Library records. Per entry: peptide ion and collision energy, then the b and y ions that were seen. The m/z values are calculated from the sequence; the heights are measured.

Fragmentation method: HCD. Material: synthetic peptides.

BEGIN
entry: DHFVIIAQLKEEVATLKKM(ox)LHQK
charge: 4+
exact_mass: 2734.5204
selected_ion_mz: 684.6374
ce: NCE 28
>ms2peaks
147.113 = 15% y1
253.093 = 100% b2
275.171 = 6% y2
363.203 = 3% b6(2+)
398.721 = 4% b7(2+)
400.162 = 37% b3
400.726 = 4% y6(2+)
464.773 = 4% y7(2+)
499.230 = 18% b4
519.293 = 3% b9(2+)
521.315 = 4% y8(2+)
566.991 = 9% y14(3+)
604.685 = 4% y15(3+)
607.358 = 5% y10(2+)
612.314 = 12% b5
646.035 = 5% b17(3+)
647.371 = 4% y16(3+)
647.861 = 4% b11(2+)
671.050 = 9% y17(3+)
672.350 = 7% y5
688.733 = 5% b18(3+)
708.745 = 16% y18(3+)
721.413 = 6% y12(2+)
725.398 = 14% b6
746.440 = 29% y19(3+)
779.463 = 48% y20(3+)
785.935 = 19% y13(2+)
796.435 = 8% b7
797.435 = 8% b14(2+)
800.445 = 12% y6
821.126 = 11% b21(3+)
828.485 = 96% y21(3+)
849.982 = 15% y14(2+)
906.524 = 12% y15(2+)
924.494 = 9% b8
1037.578 = 4% b9
END

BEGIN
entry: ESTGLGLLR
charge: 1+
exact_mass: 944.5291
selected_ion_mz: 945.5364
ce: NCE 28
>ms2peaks
175.119 = 83% y1
288.203 = 10% y2
401.287 = 10% y3
458.309 = 9% y4
545.257 = 11% b6
658.341 = 21% b7
729.462 = 8% y7
771.425 = 14% b8
816.494 = 100% y8
END

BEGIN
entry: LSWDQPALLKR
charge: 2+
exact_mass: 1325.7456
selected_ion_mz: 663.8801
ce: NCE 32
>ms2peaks
175.119 = 12% y1
201.123 = 9% b2
300.713 = 1% y5(2+)
303.214 = 6% y2
349.240 = 3% y6(2+)
387.203 = 1% b3
413.269 = 2% y7(2+)
416.298 = 8% y3
470.782 = 3% y8(2+)
502.230 = 9% b4
529.382 = 4% y4
563.822 = 17% y9(2+)
600.419 = 6% y5
607.338 = 18% y10(2+)
630.288 = 3% b5
697.472 = 100% y6
727.341 = 1% b6
798.378 = 1% b7
825.531 = 27% y7
911.462 = 1% b8
940.557 = 33% y8
1024.546 = 1% b9
1126.637 = 9% y9
1213.669 = 5% y10
END

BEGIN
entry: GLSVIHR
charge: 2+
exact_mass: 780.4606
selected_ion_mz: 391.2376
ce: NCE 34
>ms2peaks
171.113 = 23% b2
175.119 = 36% y1
258.145 = 10% b3
262.669 = 6% y4(2+)
306.185 = 10% y5(2+)
312.178 = 25% y2
357.213 = 1% b4
362.727 = 1% y6(2+)
425.262 = 58% y3
524.330 = 24% y4
611.362 = 100% y5
END

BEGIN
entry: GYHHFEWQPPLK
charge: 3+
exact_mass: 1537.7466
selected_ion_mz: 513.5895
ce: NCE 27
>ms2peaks
147.113 = 18% y1
221.092 = 3% b2
227.655 = 10% y4(2+)
260.197 = 14% y2
321.643 = 3% b5(2+)
357.250 = 12% y3
358.151 = 7% b3
384.724 = 5% y6(2+)
386.164 = 27% b6(2+)
454.302 = 100% y4
479.204 = 21% b7(2+)
495.210 = 11% b4
543.233 = 37% b8(2+)
582.361 = 7% y5
591.309 = 10% y9(2+)
642.278 = 6% b5
659.838 = 27% y10(2+)
768.440 = 17% y6
771.321 = 19% b6
897.483 = 4% y7
957.400 = 9% b7
1044.551 = 4% y8
1085.459 = 6% b8
END

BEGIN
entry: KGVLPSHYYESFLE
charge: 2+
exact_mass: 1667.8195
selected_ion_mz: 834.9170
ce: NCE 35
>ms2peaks
148.060 = 69% y1
261.145 = 55% y2
285.192 = 31% b3
360.214 = 79% b7(2+)
398.276 = 89% b4
441.745 = 100% b8(2+)
523.277 = 36% b9(2+)
587.798 = 85% b10(2+)
631.314 = 96% b11(2+)
719.420 = 96% b7
882.483 = 77% b8
END

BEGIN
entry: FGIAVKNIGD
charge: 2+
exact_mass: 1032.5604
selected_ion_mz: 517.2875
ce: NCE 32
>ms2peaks
134.045 = 42% y1
191.066 = 60% y2
205.097 = 100% b2
304.150 = 5% y3
308.694 = 1% b6(2+)
318.181 = 63% b3
323.182 = 2% y6(2+)
358.701 = 1% y7(2+)
365.716 = 2% b7(2+)
389.218 = 24% b4
415.243 = 5% y8(2+)
418.193 = 12% y4
422.258 = 1% b8(2+)
450.769 = 1% b9(2+)
488.287 = 7% b5
546.288 = 65% y5
616.382 = 3% b6
645.357 = 56% y6
716.394 = 90% y7
730.425 = 17% b7
829.478 = 10% y8
843.509 = 8% b8
886.499 = 22% y9
900.530 = 2% b9
END

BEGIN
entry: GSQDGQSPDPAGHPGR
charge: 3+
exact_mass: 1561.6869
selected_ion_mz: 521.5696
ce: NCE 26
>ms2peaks
145.061 = 11% b2
175.119 = 1% y1
232.140 = 1% y2
233.630 = 1% y4(2+)
262.140 = 3% y5(2+)
273.119 = 8% b3
297.659 = 1% y6(2+)
329.193 = 26% y3
346.185 = 93% y7(2+)
388.146 = 25% b4
403.699 = 7% y8(2+)
445.168 = 4% b5
452.225 = 70% y9(2+)
466.252 = 6% y4
495.741 = 100% y10(2+)
523.274 = 14% y5
559.771 = 7% y11(2+)
573.226 = 8% b6
588.281 = 65% y12(2+)
594.311 = 5% y6
645.795 = 90% y13(2+)
660.258 = 6% b7
691.363 = 44% y7
709.824 = 13% y14(2+)
806.390 = 4% y8
872.338 = 5% b9
903.443 = 18% y9
990.475 = 5% y10
END